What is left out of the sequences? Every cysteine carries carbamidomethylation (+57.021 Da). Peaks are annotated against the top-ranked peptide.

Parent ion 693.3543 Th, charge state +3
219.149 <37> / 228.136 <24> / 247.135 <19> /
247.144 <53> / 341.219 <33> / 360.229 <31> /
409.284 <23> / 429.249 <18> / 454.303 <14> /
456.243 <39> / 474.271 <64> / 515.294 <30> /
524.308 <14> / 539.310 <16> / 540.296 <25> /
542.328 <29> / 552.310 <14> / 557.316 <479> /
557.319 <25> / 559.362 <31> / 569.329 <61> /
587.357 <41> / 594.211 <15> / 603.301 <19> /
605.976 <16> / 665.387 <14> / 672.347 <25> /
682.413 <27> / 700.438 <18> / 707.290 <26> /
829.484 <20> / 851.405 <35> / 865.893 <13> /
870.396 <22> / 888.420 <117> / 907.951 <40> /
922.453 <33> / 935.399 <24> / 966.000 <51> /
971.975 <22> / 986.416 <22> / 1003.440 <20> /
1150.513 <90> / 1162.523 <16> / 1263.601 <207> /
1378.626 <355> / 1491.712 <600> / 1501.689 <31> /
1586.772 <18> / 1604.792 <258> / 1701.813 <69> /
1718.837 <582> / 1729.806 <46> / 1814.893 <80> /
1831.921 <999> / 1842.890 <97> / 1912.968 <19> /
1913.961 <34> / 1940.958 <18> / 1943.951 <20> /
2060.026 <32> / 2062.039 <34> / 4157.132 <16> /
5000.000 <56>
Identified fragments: y4 at 557.316 | y5 +D at 672.347 | y7 +SE at 888.420 | y8 +D at 1003.440 | y9 +F at 1150.513 | y10 +L at 1263.601 | y11 +D at 1378.626 | y12 +L at 1491.712 | y13 +L at 1604.792 | y14 +N at 1718.837 | y15 +L at 1831.921 | y16^2+ +V at 966.000 | b2 +FV at 247.144 | b3 +L at 360.229 | b4 +N at 474.271 | b5 +L at 587.357 | b6 +L at 700.438 | y4-H2O at 539.310 | y4-NH3 at 540.296 | y8-NH3 at 986.416 | y13-H2O at 1586.772 | y14-NH3 at 1701.813 | y14-NH3^2+ at 851.405 | y15-NH3 at 1814.893 | y15-NH3^2+ at 907.951 | y16-H2O at 1912.968 | y16-NH3 at 1913.961 | a2 at 219.149 | a5 at 559.362 | int. LN at 228.136 | int. LNL at 341.219 | int. LNLL at 454.303 | int. NLLD at 456.243
Likeliest peptide: FVLNLLDLFDSEDPRER
Est. probability: 99%
Other possibilities: none found
Theoretical neutral mass: 2077.0480 Da | Precursor mass error: -3.3 ppm | Explained intensity: 84% | Cleavages seen: 12 of 16 | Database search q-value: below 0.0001 | Neutral mass: 2077.041 Da | Order taken from the database: S11-E12, P14-R17

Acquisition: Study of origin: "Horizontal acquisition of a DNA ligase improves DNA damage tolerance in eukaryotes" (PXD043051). Organism of origin: Adineta vaga. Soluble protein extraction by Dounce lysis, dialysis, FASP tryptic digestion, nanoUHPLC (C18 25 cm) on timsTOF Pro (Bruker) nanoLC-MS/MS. Conditions of this sample: material: whole animal soluble protein extract. Proteins were digested with trypsin. Acquisition was done on timsTOF Pro.